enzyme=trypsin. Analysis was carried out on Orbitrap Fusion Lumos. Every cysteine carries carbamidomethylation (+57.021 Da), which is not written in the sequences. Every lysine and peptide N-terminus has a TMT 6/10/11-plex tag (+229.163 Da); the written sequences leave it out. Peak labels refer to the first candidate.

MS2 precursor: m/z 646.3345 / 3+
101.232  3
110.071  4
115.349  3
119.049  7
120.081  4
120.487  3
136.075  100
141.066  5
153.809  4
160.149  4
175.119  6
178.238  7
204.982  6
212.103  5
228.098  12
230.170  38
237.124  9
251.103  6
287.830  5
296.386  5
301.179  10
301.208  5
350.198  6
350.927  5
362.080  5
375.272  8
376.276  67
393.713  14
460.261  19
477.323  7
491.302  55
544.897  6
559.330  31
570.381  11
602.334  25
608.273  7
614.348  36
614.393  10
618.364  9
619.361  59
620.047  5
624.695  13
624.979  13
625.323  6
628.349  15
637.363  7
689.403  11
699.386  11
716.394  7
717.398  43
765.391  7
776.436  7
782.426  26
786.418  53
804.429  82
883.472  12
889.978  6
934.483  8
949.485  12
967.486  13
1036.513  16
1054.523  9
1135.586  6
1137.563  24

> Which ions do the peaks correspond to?
376.276 is y1 +K | 491.302 is y2 +D | 619.361 is y3 +Q | 782.426 is y4 +Y | 883.472 is y5 +T | 460.261 is b2 +TE | 559.330 is b3 +V | 717.398 is b5 +SA | 804.429 is b6 +S | 967.486 is b7 +Y | 1054.523 is b8 +S | 602.334 is y3-17 | 301.179 is y3-18^2 | 765.391 is y4-17 | 628.349 is b4-18 | 699.386 is b5-18 | 786.418 is b6-18 | 949.485 is b7-18 | 1036.513 is b8-18 | 1137.563 is b9-18 | 689.403 is a5 | 776.436 is a6 | 251.103 is SY internal | 136.075 is Imm-Y | 230.170 is tag ion

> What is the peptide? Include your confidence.
  TEVSASYSTYQDK (confident)

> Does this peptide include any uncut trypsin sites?
Missed sites: 0.